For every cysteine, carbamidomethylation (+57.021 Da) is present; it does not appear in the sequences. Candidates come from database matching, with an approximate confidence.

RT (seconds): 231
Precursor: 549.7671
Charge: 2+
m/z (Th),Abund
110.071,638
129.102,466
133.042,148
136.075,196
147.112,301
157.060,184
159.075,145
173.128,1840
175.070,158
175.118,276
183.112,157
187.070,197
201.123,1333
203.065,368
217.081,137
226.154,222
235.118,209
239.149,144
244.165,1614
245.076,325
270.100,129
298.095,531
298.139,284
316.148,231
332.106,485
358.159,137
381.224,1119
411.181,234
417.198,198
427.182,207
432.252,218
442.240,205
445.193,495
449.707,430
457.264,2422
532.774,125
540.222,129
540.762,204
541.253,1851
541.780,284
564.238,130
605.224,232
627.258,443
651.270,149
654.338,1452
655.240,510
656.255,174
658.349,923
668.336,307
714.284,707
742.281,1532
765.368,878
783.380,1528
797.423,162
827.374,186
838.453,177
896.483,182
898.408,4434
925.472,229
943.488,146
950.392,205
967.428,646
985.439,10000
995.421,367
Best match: ISDELCHPK (0.99)
PTMs: only the fixed ones | Elemental formula: C46H75N13O16S | Precursor error: +1.9 ppm | Backbone bonds with an ion: 8 of 8 | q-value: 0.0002
Interpreted peaks:
- imm(H), 110.071
- y1-H2O, 129.102
- imm(C(cam)), 133.042
- y1, 147.112
- a2, 173.128
- SD-CO internal, 175.070
- b2-H2O, 183.112
- b2, 201.123
- SD internal, 203.065
- DE-CO internal, 217.081
- y2-H2O, 226.154
- HP internal, 235.118
- y2, 244.165
- DE internal, 245.076
- CH-CO internal, 270.100
- CH internal, 298.095
- b3-H2O, 298.139
- b3, 316.148
- SDE internal, 332.106
- DEL internal, 358.159
- y3, 381.224
- LCH internal, 411.181
- a4, 417.198
- b4-H2O, 427.182
- b4, 445.193
- y7(2+), 449.707
- ELCH internal, 540.222
- precursor-H2O(2+), 540.762
- y4, 541.253
- y5, 654.338
- y6-H2O, 765.368
- y6, 783.380
- y7, 898.408
- y8-H2O, 967.428
- y8, 985.439

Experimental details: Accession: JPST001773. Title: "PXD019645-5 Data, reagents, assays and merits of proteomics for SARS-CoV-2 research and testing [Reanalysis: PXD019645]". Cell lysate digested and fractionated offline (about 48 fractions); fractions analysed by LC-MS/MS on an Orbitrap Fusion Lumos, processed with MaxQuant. Protein digestion was performed with trypsin. MS/MS acquired on Orbitrap Fusion Lumos.